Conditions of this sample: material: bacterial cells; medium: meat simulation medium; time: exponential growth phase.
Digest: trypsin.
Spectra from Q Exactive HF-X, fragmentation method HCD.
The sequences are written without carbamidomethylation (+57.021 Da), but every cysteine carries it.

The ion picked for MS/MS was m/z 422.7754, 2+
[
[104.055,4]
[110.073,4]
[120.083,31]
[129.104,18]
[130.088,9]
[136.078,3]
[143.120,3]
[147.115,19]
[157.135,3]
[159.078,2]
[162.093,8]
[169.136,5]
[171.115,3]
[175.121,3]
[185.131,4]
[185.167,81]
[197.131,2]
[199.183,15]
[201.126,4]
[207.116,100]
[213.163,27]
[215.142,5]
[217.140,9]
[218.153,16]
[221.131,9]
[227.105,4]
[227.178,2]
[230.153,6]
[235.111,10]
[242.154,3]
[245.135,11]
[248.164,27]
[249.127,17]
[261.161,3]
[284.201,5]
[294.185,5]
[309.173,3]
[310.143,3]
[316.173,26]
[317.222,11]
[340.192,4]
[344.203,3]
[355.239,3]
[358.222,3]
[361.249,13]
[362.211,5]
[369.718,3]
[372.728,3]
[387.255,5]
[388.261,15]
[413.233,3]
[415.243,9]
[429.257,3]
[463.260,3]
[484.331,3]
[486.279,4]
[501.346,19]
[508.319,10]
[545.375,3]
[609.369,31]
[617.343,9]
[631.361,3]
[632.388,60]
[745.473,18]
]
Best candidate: VLMLAVAK
Reliability: 0.99
Modified residues: none; Error: +13.1 ppm; Share of listed intensity explained: 51%; Source protein: Cation-translocating P-type ATPase (RAK27_03330, A0AAW9JVL0); Position in protein: 409-416; Precursor neutral mass: 843.536 Da
What each peak is:
immonium M: 104.055
y1-H2O: 129.104
y1-NH3: 130.088
internal AV-CO: 143.120
y1: 147.115
internal LA-CO: 157.135
internal AV: 171.115
internal LA: 185.131
a2: 185.167
y2-NH3: 201.126
b2: 213.163
internal LM-CO: 217.140
y2: 218.153
internal AVA: 242.154
internal LM: 245.135
internal LAV: 284.201
internal MLA: 316.173
y3: 317.222
b3: 344.203
internal LAVA: 355.239
internal LML: 358.222
y4: 388.261
internal MLAV: 415.243
internal LMLA: 429.257
y5: 501.346
y6: 632.388
y7: 745.473